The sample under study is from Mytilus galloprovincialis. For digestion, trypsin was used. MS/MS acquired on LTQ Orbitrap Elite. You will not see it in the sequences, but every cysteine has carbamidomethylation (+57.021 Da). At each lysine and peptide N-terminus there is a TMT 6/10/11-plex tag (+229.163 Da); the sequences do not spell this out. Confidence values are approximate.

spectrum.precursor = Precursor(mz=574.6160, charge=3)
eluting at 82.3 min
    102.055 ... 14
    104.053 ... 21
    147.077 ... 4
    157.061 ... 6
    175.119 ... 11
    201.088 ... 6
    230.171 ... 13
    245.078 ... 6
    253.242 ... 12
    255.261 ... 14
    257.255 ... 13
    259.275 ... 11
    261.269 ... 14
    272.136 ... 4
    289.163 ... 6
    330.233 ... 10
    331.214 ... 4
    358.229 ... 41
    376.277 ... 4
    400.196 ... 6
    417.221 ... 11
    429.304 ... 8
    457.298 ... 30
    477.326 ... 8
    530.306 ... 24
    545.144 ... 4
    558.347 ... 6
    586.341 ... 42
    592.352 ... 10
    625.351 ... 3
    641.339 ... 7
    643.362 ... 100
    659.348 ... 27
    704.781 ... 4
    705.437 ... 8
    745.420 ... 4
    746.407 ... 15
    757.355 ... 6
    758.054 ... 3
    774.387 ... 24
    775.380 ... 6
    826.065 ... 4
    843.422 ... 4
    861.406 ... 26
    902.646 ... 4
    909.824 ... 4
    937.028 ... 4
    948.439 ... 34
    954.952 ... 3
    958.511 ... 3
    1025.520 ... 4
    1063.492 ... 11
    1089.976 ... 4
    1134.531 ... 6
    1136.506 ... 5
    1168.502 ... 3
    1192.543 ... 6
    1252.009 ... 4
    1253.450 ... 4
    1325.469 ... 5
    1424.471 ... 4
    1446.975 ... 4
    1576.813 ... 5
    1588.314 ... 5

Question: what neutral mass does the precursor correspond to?
M = (m/z − 1.00728) × 3 = 1720.826 Da.

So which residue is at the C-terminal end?
Arginine [R].

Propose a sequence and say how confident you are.
1) QVEGMSSDELQNR (very high, 99%)

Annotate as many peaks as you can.
102.055 [imm. E], 104.053 [imm. M], 175.119 [y1], 230.171 [whole tag], 245.078 [internal-DE], 272.136 [y2-17], 289.163 [y2], 330.233 [a1], 358.229 [b1], 400.196 [y3-17], 417.221 [y3], 429.304 [a2], 457.298 [b2], 530.306 [y4], 558.347 [a3], 586.341 [b3], 625.351 [b4-18], 641.339 [y5-18], 643.362 [b4], 659.348 [y5], 757.355 [y6-17], 843.422 [b6-18], 861.406 [y7], 948.439 [y8], 1063.492 [b8], 1136.506 [y10], 1192.543 [b9]

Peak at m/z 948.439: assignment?
That peak, m/z 948.439, is y8: the last 8 residues (SSDELQNR), charge 1+.

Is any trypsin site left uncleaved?
No missed sites.